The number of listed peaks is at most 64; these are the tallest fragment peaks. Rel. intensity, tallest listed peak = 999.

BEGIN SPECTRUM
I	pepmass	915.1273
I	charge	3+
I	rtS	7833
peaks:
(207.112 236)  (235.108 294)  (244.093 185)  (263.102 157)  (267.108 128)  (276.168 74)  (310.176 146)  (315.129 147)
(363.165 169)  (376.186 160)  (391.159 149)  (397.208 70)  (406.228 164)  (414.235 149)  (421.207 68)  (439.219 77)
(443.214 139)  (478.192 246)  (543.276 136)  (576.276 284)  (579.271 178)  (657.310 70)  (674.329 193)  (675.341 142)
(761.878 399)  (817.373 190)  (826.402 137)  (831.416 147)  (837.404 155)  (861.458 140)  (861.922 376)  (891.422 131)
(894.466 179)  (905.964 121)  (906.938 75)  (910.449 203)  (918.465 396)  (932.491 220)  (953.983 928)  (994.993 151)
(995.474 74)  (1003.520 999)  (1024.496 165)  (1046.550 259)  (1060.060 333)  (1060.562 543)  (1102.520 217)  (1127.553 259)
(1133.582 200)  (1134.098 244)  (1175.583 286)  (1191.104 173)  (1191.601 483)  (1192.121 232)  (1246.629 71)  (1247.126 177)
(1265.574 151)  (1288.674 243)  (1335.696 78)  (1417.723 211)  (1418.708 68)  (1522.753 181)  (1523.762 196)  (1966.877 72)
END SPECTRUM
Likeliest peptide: YAQDFLVAIAEPVC[Carbamidomethyl]RPTHVHEYK (confidence 99%)
Molecular formula: C125H187N33O35S; Calculated mass: 2742.3588 Da; Share of listed intensity explained: 65%; From protein: General transcription and DNA repair factor IIH helicase/translocase subunit XPB (ERCC3, P19447); Species: Homo sapiens; Precursor neutral mass: 2742.360 Da
What each peak is: a2 = 207.112; b2 = 235.108; int(QD) = 244.093; int(DF) = 263.102; int(HE) = 267.108; y2 = 310.176; int(AQD) = 315.129; b3 = 363.165; int(DFL) = 376.186; int(QDF) = 391.159; int(AEPV) = 397.208; y3-18 = 421.207; y3 = 439.219; b4 = 478.192; y4 = 576.276; y5 = 675.341; y12^2 = 761.878; y13^2 = 826.402; b7 = 837.404; y14^2 = 861.922; b8-17 = 891.422; y15^2 = 918.465; y16^2 = 953.983; y17-17^2 = 994.993; y17^2 = 1003.520; y18^2 = 1060.060; y18^2 isotope = 1060.562; y19^2 = 1133.582; y20^2 = 1191.104; y20^2 isotope = 1191.601; y21-17^2 = 1246.629; y21-17^2 isotope = 1247.126; b13 = 1417.723; y12 = 1522.753; y12 isotope = 1523.762

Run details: Sample from Homo sapiens. Recorded for this sample: strain: LoVo. Protease for the digest: trypsin. Fragmentation: HCD.